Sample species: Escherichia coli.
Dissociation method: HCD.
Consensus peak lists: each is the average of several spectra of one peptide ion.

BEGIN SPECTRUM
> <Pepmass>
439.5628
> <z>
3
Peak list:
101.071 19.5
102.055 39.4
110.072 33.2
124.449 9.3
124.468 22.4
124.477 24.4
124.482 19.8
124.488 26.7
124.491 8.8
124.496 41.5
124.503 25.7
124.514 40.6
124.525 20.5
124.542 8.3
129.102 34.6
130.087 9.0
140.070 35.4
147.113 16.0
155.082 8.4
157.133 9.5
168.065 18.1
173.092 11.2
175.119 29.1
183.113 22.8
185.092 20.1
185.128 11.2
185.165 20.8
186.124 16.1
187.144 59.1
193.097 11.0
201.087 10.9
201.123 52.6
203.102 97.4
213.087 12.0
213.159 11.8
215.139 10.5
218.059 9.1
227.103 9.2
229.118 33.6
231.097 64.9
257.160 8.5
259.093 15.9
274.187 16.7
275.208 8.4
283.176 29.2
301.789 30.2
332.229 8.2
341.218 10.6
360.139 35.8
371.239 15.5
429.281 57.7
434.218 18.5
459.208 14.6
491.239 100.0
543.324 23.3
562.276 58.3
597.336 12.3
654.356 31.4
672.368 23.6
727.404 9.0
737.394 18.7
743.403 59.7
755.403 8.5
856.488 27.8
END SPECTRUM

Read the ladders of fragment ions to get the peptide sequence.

The precursor has m/z 439.5628 and charge 3+, which gives a neutral mass of 1315.667 Da.

y series, read from the C-terminus, beginning at water plus a proton (19.018):
y1 175.119: +156.101 = R
y2 274.187: +99.068 = V
y? 434.218: +160.031 = a gap that may be C + G (this step gives no order)
y? 491.239: +57.021 = G
y? 562.276: +71.037 = A
Delta mass, final y ion to intact peptide (MH+): 754.40 = residues not identified by this step

b series read N-terminus first; origin at a proton (1.007):
b2 215.139: +214.132 = a gap that may be L/I + T (this step gives no order)
b3 371.239: +156.100 = R
b5 597.336: +226.097 = a gap that may be E + P (this step gives no order)
b6 654.356: +57.020 = G
b7 755.403: +101.047 = T

Partial sequence: <214.132>R<226.097>GTAG<160.031>VR.

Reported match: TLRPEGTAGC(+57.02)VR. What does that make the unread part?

- TL: calculated 214.132, observed 214.132
- PE: calculated 226.095, observed 226.097
- C(+57.02): calculated 160.031, observed 160.031
The whole peptide comes to 1315.667 Da, against 1315.667 measured.

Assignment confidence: confident, 99%
Annotated peaks: 102.06 -> imm(E), 175.12 -> y1, 186.12 -> b3^2, 187.14 -> a2, 215.14 -> b2, 257.16 -> y2-17, 274.19 -> y2, 371.24 -> b3, 434.22 -> y3, 491.24 -> y4, 562.28 -> y5, 597.34 -> b5, 654.36 -> b6, 727.40 -> a7, 737.39 -> b7-18, 755.40 -> b7